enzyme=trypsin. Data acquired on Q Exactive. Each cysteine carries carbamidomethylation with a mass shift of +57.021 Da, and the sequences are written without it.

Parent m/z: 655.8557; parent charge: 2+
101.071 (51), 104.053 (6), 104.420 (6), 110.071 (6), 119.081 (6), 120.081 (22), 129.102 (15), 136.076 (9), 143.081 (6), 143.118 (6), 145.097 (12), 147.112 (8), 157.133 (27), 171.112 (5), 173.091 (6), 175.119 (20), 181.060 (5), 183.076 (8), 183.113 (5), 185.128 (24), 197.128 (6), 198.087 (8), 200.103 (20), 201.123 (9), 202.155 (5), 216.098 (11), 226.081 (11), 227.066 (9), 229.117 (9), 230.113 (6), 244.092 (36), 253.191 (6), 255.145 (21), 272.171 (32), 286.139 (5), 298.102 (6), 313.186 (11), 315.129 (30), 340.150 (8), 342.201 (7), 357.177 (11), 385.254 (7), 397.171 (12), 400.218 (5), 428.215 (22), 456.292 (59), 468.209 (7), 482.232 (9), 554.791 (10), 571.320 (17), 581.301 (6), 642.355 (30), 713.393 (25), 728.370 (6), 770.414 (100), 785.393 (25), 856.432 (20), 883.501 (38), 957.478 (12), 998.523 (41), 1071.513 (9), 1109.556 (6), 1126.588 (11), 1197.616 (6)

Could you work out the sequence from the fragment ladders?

The neutral mass of the precursor (m/z 655.8557, 2+) is 1309.697 Da.

Reading from the C-terminal end, the y series starts at water plus a proton (19.018):
y1 175.119: +156.101 = R
y2 272.171: +97.052 = P
y3 385.254: +113.083 = L/I
y4 456.292: +71.038 = A
y5 571.320: +115.028 = D
y6 642.355: +71.035 = A
y7 713.393: +71.038 = A
y8 770.414: +57.021 = G
y9 883.501: +113.087 = L/I
y10 998.523: +115.022 = D
y11 1126.588: +128.065 = Q
y12 1197.616: +71.028 = A
Remaining mass between the last y ion and MH+: 113.09 = L/I

The b series goes from the N-terminus, and its starting value is a proton (1.007):
b2 185.128: +184.121 = maybe A + L/I; order not shown
b3 313.186: +128.058 = Q
b4 428.215: +115.029 = D

For the matched peptide, LAQDLGAADALPR, the calculated mass is 1309.699 Da. These steps cannot tell L from I.

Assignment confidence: almost certain, 99%
Ion assignments: Imm-Q = 101.071; int. AA = 143.081; int. LG-CO = 143.118; a2 = 157.133; int. LG = 171.112; y1 = 175.119; b2 = 185.128; int. AQ = 200.103; int. DL-CO = 201.123; int. QD-CO = 216.098; int. DL = 229.117; int. QD = 244.092; y2-NH3 = 255.145; y2 = 272.171; int. DLG = 286.139; b3 = 313.186; int. AQD = 315.129; int. QDL = 357.177; y3 = 385.254; a4 = 400.218; b4 = 428.215; y4 = 456.292; y11-H2O++ = 554.791; y5 = 571.320; y6 = 642.355; y7 = 713.393; y8 = 770.414; y9 = 883.501; y10 = 998.523; y11-NH3 = 1109.556; y11 = 1126.588; y12 = 1197.616
Probable second peptide in the scan: AGLNTAGFVSGYR/2 at m/z 656.83, with y4 = 482.232; y5 = 581.301; y6 = 728.370; y7 = 785.393; y8 = 856.432; y9 = 957.478; y10 = 1071.513